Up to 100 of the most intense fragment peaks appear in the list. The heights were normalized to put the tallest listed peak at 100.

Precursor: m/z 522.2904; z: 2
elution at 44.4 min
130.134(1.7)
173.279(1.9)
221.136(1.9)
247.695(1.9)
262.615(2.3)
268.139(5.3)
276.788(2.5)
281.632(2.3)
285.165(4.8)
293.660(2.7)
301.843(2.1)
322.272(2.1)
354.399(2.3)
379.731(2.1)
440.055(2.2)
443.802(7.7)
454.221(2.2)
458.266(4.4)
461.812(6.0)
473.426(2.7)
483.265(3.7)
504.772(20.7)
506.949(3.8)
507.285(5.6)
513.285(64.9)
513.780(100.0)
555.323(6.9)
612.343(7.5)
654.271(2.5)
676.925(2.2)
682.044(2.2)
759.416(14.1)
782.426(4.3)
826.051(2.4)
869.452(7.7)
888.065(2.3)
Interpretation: QRFGPPVSR (confidence 0.99)
PTMs: none
Monoisotopic mass: 1042.5672 Da
Error: -0.9 ppm
Explained intensity: 71%
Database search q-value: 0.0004
Organism: Homo sapiens
Observed mass: 1042.566 Da
Stretches of unproven order: Q1-R2, P6-V7
Ion assignments:
  513.78 prec-NH3++
  513.29 prec-H2O++
  759.42 y_7+
  869.45 b_8+
  612.34 y_6+
  555.32 y_5+
  268.14 b_2-NH3+
  285.17 b_2+
  458.27 y_4+
  782.43 b_7+
  293.66 b_5++

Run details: This sample is of Homo sapiens origin. Recorded for this sample: material: peripheral blood mononuclear cells; clinical group: acute myeloid leukemia; extract: HLA-bound peptides (immunoprecipitation). No protease digestion was performed before the peptides were measured. Note that fragmentation was by CID.